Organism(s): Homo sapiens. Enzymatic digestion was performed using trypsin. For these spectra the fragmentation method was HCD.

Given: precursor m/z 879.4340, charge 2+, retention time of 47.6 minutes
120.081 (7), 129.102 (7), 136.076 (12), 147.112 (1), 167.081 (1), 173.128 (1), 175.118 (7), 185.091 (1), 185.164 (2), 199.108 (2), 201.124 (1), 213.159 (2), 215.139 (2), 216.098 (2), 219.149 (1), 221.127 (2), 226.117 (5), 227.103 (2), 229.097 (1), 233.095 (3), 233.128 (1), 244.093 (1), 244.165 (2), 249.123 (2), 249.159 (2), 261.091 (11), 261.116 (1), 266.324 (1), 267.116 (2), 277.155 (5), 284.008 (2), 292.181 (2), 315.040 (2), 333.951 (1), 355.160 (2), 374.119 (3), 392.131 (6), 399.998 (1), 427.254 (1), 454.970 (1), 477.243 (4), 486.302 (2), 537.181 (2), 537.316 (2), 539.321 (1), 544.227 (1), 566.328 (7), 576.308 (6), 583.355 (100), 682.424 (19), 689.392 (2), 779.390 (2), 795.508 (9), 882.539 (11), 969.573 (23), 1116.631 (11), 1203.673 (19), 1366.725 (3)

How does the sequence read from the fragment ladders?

The precursor ion at m/z 879.4340 carries charge 2+, so its neutral mass is 1756.853 Da.

y series, C-terminal residue first, counted from water plus a proton (19.018):
y1 175.118: +156.100 = R
y 486.302: +311.184 = a gap that this step does not resolve
y 583.355: +97.053 = P
y 682.424: +99.069 = V
y 795.508: +113.084 = L/I
y 882.539: +87.031 = S
y 969.573: +87.034 = S
y 1116.631: +147.058 = F
y 1203.673: +87.042 = S
y 1366.725: +163.052 = Y
From the final y ion to the whole peptide (MH+): 391.14 = a gap that this step does not resolve

With a proton (1.007) as the starting point, the b ladder from the N-terminus reads:
b2 261.091: +260.084 = possibly E + M (order not shown)
b3 392.131: +131.040 = M

Partial sequence: [260.084 Da]MYSFSSLVP[311.184 Da]R. L = Leu or Ile.

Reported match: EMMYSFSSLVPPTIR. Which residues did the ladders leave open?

260.084: EM, 260.083 by calculation
311.184: PTI, 311.185 by calculation
The peptide's calculated mass is 1756.853 Da.

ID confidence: 99%
Fragment assignments: imm. F at 120.081, imm. Y at 136.076, SL-CO internal at 173.128, y_1+ at 175.118, LV-CO internal at 185.164, PT internal at 199.108, SL internal at 201.124, LV internal at 213.159, TI internal at 215.139, a_2+ at 233.095, b_2+ at 261.091, b_3-H2O+ at 374.119, b_3+ at 392.131, y_4+ at 486.302, b_4-H2O+ at 537.181, y_5-NH3+ at 566.328, y_5+ at 583.355, y_6+ at 682.424, y_7+ at 795.508, y_8+ at 882.539, y_9+ at 969.573, y_10+ at 1116.631, y_11+ at 1203.673, y_12+ at 1366.725